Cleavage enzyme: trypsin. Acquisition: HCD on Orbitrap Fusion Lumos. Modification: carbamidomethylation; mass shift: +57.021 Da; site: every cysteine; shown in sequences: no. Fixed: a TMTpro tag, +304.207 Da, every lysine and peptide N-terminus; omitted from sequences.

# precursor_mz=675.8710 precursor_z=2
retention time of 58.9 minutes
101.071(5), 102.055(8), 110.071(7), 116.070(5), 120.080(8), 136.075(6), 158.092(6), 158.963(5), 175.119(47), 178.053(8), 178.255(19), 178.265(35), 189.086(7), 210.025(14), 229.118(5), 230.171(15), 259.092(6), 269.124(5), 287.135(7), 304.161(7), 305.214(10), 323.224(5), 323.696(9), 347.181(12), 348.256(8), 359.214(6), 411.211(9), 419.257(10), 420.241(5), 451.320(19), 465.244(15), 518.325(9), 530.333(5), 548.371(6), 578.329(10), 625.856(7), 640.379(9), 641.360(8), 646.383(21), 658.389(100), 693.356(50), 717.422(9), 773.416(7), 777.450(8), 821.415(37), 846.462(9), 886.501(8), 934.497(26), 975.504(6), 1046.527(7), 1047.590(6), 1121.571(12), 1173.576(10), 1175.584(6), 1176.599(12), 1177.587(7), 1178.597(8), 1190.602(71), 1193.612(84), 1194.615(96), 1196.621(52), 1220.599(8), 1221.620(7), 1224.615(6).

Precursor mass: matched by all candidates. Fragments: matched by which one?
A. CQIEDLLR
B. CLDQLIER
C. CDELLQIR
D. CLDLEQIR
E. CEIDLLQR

Best fit: B

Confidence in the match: near certain
Peak assignments:
101.07 Imm-Q
102.06 Imm-E
158.09 y1-NH3
175.12 y1
287.14 y2-NH3
304.16 y2
305.21 intact tag
465.24 b1
530.33 y4
578.33 b2
640.38 y5-H2O
641.36 y5-NH3
658.39 y5
693.36 b3
773.42 y6
821.42 b4
886.50 y7
934.50 b5
1047.59 b6